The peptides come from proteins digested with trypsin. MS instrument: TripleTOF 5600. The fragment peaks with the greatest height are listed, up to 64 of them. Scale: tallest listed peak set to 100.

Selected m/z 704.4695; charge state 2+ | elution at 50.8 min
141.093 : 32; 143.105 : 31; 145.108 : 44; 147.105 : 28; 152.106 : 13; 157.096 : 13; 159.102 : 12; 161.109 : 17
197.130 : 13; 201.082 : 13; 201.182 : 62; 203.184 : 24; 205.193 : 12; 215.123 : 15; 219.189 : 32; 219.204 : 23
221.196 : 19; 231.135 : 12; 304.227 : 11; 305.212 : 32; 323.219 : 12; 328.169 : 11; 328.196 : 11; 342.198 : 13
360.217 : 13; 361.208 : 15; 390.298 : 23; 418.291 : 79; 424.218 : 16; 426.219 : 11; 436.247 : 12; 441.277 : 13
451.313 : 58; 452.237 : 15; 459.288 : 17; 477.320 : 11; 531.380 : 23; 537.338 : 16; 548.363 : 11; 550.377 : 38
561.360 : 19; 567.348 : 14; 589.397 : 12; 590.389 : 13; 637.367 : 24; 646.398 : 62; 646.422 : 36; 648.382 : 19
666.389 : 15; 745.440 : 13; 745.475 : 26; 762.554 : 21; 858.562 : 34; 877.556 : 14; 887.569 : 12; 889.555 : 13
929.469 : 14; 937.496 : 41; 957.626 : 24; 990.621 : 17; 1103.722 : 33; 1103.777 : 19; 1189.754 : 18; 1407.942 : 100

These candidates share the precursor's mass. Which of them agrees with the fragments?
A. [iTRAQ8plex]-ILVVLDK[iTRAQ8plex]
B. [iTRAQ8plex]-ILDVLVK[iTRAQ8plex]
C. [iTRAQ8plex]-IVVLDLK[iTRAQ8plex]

Option B. Matched b and y ions by option: 6 for A, 11 for B and 4 for C.

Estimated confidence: high, 99%
Peak assignments: {"prec": 1407.942, "b1": 418.291, "b3": 646.398, "y1": 451.313, "y2": 550.377, "y3-17": 646.422, "b5": 858.562, "intact tag": 305.212, "b4": 745.475, "b6": 957.626, "a1": 390.298, "b2": 531.380, "y4": 762.554, "y6": 990.621, "y5": 877.556}